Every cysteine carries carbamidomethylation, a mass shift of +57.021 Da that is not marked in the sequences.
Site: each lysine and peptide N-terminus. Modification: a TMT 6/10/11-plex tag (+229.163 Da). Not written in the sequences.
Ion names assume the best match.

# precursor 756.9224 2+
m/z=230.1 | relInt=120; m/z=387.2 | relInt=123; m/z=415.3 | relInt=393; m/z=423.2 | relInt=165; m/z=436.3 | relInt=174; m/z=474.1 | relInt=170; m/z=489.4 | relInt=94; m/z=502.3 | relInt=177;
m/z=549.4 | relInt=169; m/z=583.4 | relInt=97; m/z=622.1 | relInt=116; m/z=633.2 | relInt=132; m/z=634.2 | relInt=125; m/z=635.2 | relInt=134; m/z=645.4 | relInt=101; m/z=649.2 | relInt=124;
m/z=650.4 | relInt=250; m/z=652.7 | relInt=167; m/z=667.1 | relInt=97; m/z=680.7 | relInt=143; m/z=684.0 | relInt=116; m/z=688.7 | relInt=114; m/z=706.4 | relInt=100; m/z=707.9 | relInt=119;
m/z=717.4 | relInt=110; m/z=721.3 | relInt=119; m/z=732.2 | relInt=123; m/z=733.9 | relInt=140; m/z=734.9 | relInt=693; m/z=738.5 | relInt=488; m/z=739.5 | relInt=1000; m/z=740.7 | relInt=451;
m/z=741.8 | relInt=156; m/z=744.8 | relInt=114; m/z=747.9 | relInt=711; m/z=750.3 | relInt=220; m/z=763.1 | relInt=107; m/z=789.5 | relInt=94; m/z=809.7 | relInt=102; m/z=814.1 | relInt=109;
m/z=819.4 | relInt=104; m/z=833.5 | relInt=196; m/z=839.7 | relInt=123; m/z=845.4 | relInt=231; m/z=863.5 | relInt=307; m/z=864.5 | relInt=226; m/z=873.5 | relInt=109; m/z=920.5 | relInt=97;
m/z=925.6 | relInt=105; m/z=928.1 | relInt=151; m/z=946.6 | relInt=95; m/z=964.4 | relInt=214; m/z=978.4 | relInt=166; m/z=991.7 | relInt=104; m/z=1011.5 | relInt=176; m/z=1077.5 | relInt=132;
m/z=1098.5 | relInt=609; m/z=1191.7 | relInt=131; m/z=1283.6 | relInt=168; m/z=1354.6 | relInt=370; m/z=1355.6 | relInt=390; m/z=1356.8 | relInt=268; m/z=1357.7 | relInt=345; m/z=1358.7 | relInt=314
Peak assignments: y3 +NFR 436.3, y4 +L 549.4, y5 +T 650.4, y7 +TI 864.5, y8 +F 1011.5, y9 +S 1098.5, b2 +GQ 415.3, b3 +S 502.3, b4 +F 649.2, b5 +T 750.3, b6 +I 863.5, b7 +T 964.4, b8 +L 1077.5, b9 +N 1191.7, b7-H2O 946.6, a2 387.2, precursor-H2O++ 747.9
Match: GQSFTITLNFR
Confidence: confident, 99%
Competing matches: none found
Monoisotopic mass: 1511.8299 Da | Share of listed intensity explained: 32% | Bond coverage: 8 of 10 | Protein match: Protein 4.2 (Epb42, P49222) | Residues: 36-46 | Neutral mass: 1511.830 Da | Order taken from the database: G1-Q2, F10-R11

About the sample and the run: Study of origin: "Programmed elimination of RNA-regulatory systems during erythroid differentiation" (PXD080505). Species in the dataset: Homo sapiens and Mus musculus. Experimental condition: material: sorted blood reticulocytes; method: TMT multiplexed, SPS-MS3 with FAIMS; fraction: BPRP fraction 03. The proteins had been digested by trypsin. Method used for fragmentation: CID. MS2 resolution: low (0.5 m/z tolerance).